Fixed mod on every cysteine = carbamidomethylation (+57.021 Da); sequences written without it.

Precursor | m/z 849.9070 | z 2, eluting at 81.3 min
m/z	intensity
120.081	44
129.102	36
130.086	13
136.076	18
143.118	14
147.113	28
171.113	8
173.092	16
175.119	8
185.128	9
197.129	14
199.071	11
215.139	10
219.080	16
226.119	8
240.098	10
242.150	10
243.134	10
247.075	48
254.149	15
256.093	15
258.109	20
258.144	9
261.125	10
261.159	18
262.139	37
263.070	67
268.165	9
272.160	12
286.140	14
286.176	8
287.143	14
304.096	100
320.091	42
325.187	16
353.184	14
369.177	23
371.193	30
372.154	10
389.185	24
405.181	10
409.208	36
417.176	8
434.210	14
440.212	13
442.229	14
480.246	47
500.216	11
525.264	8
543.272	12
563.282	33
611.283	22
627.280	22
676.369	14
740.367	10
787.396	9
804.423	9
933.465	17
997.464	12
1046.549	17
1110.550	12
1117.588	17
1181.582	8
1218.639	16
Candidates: {"MDGLTALEQIM[Oxidation]AFDK": "99%"}
Modifications: oxidation on M11
Elemental formula: C73H119N17O25S2
Monoisotopic mass: 1697.8004 Da
Precursor mass error: -0.6 ppm
Explained intensity: 61%
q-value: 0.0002
From protein: Chemotaxis protein CheY (cheY, F7IVK6)
Position in protein: 84-98
Stretches of unproven order: M1-D2, E8-Q9
Explained peaks:
147.113: y1 +K
262.139: y2 +D
409.208: y3 +F
480.246: y4 +A
627.280: y5 +M[Oxidation]
740.367: y6 +I
997.464: y8 +EQ
1110.550: y9 +L
1181.582: y10 +A
247.075: b2 +MD
304.096: b3 +G
417.176: b4 +L
129.102: y1-H2O
130.086: y1-NH3
563.282: y5-CH4SO
676.369: y6-CH4SO
804.423: y7-CH4SO
933.465: y8-CH4SO
1046.549: y9-CH4SO
1117.588: y10-CH4SO
1218.639: y11-CH4SO
500.216: b5-H2O
219.080: a2
389.185: a4
254.149: internal GLT-H2O
268.165: internal LTA-H2O
272.160: internal GLT
286.140: internal DGL
286.176: internal LTA
353.184: internal LEQ-H2O
371.193: internal LEQ
442.229: internal ALEQ
120.081: immonium F

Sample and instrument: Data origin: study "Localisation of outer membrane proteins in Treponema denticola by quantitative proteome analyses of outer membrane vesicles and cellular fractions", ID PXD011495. The biological source of the sample is Treponema denticola ATCC 35405. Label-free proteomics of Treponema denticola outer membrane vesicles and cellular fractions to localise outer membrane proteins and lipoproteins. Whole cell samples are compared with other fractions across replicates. Sample details: strain: ATCC 35405. Digestion was done with trypsin. Data were collected on Q Exactive.